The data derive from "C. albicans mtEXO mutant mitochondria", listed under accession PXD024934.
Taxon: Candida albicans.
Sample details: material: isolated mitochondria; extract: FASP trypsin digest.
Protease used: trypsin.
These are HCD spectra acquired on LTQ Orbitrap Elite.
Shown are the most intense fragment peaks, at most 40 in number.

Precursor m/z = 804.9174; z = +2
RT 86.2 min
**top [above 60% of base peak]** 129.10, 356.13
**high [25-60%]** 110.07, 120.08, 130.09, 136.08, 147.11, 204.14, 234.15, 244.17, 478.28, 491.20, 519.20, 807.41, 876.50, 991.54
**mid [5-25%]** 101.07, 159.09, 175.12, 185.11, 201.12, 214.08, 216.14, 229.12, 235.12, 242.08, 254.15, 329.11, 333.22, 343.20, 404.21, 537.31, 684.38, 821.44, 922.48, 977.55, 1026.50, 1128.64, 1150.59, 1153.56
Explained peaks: {"imm. Q": 101.07, "y(1)-H2O+": 129.10, "y(1)-NH3+": 130.09, "y(1)+": 147.11, "b(2)+": 201.12, "y(2)+": 204.14, "a(3)+": 244.17, "b(3)-H2O+": 254.15, "b(4)+": 343.20, "y(4)+": 404.21, "y(11)+": 1153.56}
Candidates: {"LSAAIQQAATEVAEGK and a sodium ion in place of a proton (+21.982 Da), position not fixed by the fragments": "40%", "something else": "60%"}
Neutral mass: 1607.820 Da